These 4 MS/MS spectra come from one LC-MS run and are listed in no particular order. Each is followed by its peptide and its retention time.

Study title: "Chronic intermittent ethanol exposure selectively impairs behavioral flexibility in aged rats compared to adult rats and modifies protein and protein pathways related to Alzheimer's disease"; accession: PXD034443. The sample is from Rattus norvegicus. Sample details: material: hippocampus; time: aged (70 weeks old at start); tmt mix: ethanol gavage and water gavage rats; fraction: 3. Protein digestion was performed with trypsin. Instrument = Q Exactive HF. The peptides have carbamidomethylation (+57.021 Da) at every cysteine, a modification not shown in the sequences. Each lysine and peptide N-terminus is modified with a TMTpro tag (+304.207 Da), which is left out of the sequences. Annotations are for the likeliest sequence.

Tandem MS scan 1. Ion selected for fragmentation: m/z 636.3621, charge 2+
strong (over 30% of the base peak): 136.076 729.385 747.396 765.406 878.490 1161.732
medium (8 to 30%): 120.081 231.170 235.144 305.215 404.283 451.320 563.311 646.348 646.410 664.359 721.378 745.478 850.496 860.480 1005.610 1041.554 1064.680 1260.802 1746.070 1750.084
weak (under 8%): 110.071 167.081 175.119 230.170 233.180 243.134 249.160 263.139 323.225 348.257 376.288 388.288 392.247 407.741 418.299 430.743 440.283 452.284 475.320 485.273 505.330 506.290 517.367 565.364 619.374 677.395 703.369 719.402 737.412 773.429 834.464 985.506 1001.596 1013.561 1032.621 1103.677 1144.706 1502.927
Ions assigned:
231.170	y2 +VL
392.247	b1 +S
506.290	b3 +GG
563.311	b4 +G
664.359	b5 +T
765.406	b6 +T
878.490	b7 +L
1041.554	b8 +Y
646.348	b5-18
747.396	b6-18
860.480	b7-18
737.412	a6
850.496	a7
1013.561	a8
235.144	internal-YV-28
263.139	internal-YV
136.076	immonium Y
305.215	cleaved tag
Proposed peptides:
1) SGGGTTLYVL (near certain, 99%)
Retention time: 84.2 min

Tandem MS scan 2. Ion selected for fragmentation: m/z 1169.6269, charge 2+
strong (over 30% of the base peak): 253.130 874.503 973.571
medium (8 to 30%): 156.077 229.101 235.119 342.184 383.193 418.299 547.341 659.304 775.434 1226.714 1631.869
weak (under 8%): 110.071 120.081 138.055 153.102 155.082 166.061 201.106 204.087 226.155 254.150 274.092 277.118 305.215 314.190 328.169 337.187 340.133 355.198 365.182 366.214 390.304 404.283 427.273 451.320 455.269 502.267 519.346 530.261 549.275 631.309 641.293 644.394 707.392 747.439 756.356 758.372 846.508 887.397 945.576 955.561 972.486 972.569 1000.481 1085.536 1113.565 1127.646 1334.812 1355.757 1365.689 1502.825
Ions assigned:
156.077	y1 +H
253.130	y2 +P
366.214	y3 +I
707.392	y6 +PML
1365.689	y12
418.299	b1 +I
547.341	b2 +E
644.394	b3 +P
775.434	b4 +M
874.503	b5 +V
973.571	b6 +V
1127.646	b8 +PG
1226.714	b9 +V
1355.757	b10 +E
1502.825	b11 +F
1631.869	b12 +E
235.119	y2-18
955.561	b6-18
390.304	a1
519.346	a2
747.439	a4
846.508	a5
945.576	a6
155.082	internal-PG
201.106	internal-PM-28
229.101	internal-PM
254.150	internal-VPG
277.118	internal-EF
328.169	internal-PMV
342.184	internal-PML
383.193	internal-PGVE
455.269	internal-PMLI
530.261	internal-PGVEF
659.304	internal-PGVEFE
110.071	immonium H
120.081	immonium F
305.215	cleaved tag
Proposed peptides:
1) IEPMVVPGVEFEPMLIPH (near certain, 99%)
Retention time: 104.1 min

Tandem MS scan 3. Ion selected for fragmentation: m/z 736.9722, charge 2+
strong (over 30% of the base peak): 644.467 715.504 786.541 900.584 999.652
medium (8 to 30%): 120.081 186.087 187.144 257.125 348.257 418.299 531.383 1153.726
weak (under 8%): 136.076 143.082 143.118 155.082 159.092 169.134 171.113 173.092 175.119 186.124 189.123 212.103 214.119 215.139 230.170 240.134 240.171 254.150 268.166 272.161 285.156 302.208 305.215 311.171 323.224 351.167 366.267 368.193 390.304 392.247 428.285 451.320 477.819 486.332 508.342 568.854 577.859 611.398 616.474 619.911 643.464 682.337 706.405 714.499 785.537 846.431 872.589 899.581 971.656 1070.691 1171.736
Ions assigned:
189.123	y2 +GL
302.208	y3 +L
418.299	b1 +L
531.383	b2 +L
644.467	b3 +L
715.504	b4 +A
786.541	b5 +A
900.584	b6 +N
999.652	b7 +V
1070.691	b8 +A
1171.736	b9 +T
171.113	y2-18
1153.726	b9-18
390.304	a1
616.474	a3
872.589	a6
971.656	a7
143.082	internal-AA
155.082	internal-AT-18
173.092	internal-AT
186.087	internal-AN
186.124	internal-NV-28
187.144	internal-TL-28
214.119	internal-NV
215.139	internal-TL
254.150	internal-VAT-18
257.125	internal-AAN
272.161	internal-VAT
285.156	internal-ANV
305.215	cleaved tag
Proposed peptides:
1) LLLAANVATLGL (near certain, 99%)
Retention time: 107.1 min

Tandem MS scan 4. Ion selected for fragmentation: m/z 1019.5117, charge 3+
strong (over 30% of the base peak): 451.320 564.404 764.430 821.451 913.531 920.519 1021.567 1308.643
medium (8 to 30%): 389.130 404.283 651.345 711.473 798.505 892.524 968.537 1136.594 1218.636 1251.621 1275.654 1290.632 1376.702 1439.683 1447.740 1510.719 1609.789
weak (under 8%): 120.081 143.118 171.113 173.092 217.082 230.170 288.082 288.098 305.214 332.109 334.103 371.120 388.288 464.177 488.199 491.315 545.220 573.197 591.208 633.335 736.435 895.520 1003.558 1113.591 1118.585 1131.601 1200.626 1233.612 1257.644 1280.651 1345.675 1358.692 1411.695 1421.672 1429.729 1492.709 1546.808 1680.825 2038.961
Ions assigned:
451.320	y1 +K
564.404	y2 +L
711.473	y3 +F
798.505	y4 +S
913.531	y5 +D
1131.601	y6 +W[+31.9898]
1218.636	y7 +S
1275.654	y8 +G
1376.702	y9 +T
1447.740	y10 +A
1546.808	y11 +V
404.283	b1 +V
491.315	b2 +S
651.345	b3 +C
764.430	b4 +L
821.451	b5 +G
920.519	b6 +V
1021.567	b7 +T
1136.594	b8 +D
1251.621	b9 +D
1308.643	b10 +G
1439.683	b11 +M
1510.719	b12 +A
1609.789	b13 +V
1680.825	b14 +A
895.520	y5-18
1113.591	y6-18
1200.626	y7-18
1257.644	y8-18
1358.692	y9-18
1429.729	y10-18
633.335	b3-18
1003.558	b7-18
1118.585	b8-18
1233.612	b9-18
1290.632	b10-18
1421.672	b11-18
1492.709	b12-18
736.435	a4
892.524	a6
1280.651	a10
1411.695	a11
143.118	internal-LG-28
171.113	internal-LG
173.092	internal-AT
217.082	internal-TD
288.082	internal-DDG
332.109	internal-TDD
334.103	internal-W[+31.9898]D
389.130	internal-TDDG
464.177	internal-TGSW[+31.9898]
120.081	immonium F
305.214	cleaved tag
Proposed peptides:
1) VSCLGVTDDGMAVATGSW[+31.9898]DSFLK (very likely, 90%)
Retention time: 91.3 min